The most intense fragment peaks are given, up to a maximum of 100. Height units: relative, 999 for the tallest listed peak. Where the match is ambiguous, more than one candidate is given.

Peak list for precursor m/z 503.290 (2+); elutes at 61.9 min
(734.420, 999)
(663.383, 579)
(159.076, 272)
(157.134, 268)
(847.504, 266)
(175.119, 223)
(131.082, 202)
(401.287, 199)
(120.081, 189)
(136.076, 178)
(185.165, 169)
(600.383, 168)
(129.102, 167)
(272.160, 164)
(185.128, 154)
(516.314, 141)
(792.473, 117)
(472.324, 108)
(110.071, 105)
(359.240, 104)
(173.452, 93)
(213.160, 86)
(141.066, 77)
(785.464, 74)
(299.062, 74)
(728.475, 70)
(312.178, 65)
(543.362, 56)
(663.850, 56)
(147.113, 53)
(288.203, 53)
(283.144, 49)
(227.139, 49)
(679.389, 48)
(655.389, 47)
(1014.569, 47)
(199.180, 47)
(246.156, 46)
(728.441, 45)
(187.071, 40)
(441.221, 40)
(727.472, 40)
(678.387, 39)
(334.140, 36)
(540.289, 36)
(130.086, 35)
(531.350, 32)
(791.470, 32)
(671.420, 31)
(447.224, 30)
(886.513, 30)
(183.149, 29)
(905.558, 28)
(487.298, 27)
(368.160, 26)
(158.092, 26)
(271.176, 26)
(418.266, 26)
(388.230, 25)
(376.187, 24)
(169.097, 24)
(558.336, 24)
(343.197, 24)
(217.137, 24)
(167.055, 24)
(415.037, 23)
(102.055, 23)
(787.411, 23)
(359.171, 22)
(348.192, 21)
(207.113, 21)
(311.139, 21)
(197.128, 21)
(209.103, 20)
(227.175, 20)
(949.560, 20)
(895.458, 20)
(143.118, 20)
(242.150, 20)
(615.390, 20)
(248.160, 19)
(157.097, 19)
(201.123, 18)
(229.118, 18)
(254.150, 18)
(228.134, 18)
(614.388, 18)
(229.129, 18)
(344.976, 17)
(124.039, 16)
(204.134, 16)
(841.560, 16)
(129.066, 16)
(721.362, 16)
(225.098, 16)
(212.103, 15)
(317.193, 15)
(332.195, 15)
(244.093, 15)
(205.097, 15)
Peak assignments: 175.12: y(1) | 288.20: y(2) | 401.29: y(3) | 516.31: y(4) | 663.38: y(5) | 332.20: y(5)²⁺ | 734.42: y(6) | 847.50: y(7) | 159.08: b(2) | 272.16: b(3) | 343.20: b(4) | 158.09: y(1)-NH3 | 271.18: y(2)-NH3 | 141.07: b(2)-H2O | 254.15: b(3)-H2O | 131.08: a(2) | 199.18: internal LL-CO | 201.12: internal DL-CO | 227.18: internal LL | 229.12: internal DL | 334.14: internal AFD | 376.19: internal FDL | 447.22: internal IAFD | 120.08: immonium F
What it could be:
1) SAIAFDLLR (confidence 99%)
PTMs: none; Molecular formula: C46H76N12O13; Share of listed intensity explained: 50%; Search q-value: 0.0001; Protein match: Cysteine--tRNA ligase (cysS, A0AA86ALN0); Observed mass: 1004.565 Da; Order taken from the database: S1-A2
Likely also present: AIYFGATGGAGALLAR, 3+, precursor 503.61. Ions: 185.13: b(2) | 246.16: y(2) | 348.19: b(3) | 359.24: y(3) | 472.32: y(4) | 543.36: y(5) | 600.38: y(6) | 671.42: y(7) | 728.44: y(8) | 785.46: y(9) | 886.51: y(10) | 1014.57: y(12)

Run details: Species in the dataset: Sulfurospirillum multivorans and Sulfurospirillum cavolei NBRC 109482. Experimental condition: material: cells; extract: crude extract, short SDS gel cleanup. The peptides come from proteins digested with trypsin. Fragmentation: HCD; instrument: Orbitrap Fusion.